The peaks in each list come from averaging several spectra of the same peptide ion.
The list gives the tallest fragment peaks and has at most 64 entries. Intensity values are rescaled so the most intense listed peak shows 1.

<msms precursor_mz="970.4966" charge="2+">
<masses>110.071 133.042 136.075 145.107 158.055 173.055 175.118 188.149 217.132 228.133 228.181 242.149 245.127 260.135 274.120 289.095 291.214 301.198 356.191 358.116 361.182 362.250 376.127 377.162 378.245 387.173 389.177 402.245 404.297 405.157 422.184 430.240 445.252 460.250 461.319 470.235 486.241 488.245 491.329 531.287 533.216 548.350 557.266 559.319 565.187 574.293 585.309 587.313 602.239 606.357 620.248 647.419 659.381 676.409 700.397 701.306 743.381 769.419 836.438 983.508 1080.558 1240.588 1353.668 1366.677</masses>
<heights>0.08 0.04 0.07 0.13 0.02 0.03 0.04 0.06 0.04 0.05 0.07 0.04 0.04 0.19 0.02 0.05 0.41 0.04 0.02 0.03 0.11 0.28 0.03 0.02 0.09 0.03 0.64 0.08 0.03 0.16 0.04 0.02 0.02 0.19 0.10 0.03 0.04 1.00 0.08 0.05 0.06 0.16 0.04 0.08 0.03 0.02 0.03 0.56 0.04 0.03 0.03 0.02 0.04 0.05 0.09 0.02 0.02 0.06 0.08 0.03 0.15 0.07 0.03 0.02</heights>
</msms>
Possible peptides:
1. [iTRAQ4plex]-DEVVIC[Carbamidomethyl]PFC[Carbamidomethyl]QSVAK[iTRAQ4plex]	99%
PTMs: an iTRAQ 4-plex tag on the N-terminus, carbamidomethylation on C6, carbamidomethylation on C9 and an iTRAQ 4-plex tag on K14
Elemental formula: C79[13C]6H138N20[15N]2O25S2
Matched intensity: 79%
Stretches of unproven order: none
Assigned peaks: 488.245: b3, 389.177: b2, 587.313: b4, 291.214: y1, 362.250: y2, 460.250: a3, 260.135: b1, 405.157: int(C[Carbamidomethyl]PF), 548.350: y4, 1080.558: y8, 145.107: tag ion, 361.182: a2, 461.319: y3, 700.397: b5, 836.438: y6, 559.319: a4, 1240.588: y9, 533.216: int(PFC[Carbamidomethyl]Q), 676.409: y5, 289.095: int(C[Carbamidomethyl]Q), 659.381: y5-NH3, 133.042: imm. C(cam), 217.132: int(PF-CO), 245.127: int(PF), 1353.668: y10, 565.187: int(C[Carbamidomethyl]PFC[Carbamidomethyl]), 358.116: int(C[Carbamidomethyl]QS-H2O), 620.248: int(PFC[Carbamidomethyl]QS), 376.127: int(C[Carbamidomethyl]QS), 470.235: b3-H2O, 983.508: y7, 274.120: int(IC[Carbamidomethyl])

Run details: The origin of the sample is Plasmodium falciparum. Fragmentation used: HCD.